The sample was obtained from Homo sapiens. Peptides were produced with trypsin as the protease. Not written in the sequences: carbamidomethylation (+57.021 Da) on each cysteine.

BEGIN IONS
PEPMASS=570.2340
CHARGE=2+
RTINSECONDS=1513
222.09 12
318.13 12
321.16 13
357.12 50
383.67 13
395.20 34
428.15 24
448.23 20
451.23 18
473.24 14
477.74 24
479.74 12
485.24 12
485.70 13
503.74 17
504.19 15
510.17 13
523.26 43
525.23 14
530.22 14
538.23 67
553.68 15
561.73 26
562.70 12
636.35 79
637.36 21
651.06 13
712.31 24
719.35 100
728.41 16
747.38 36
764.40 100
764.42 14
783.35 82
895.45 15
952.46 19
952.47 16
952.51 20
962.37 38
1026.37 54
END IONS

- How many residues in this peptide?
  Number of residues: 8.

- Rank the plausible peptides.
  LY(+79.97)ANM(+15.99)FER
Match probability: 99%
Other possibilities: none

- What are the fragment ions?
    451.23 y3
  712.31 y5
  783.35 y6
  1026.37 y7
  357.12 b2
  428.15 b3
  719.35 y6-CH4SO
  383.67 y6-NH3²⁺
  962.37 y7-CH4SO
  538.23 prec-CH4SO²⁺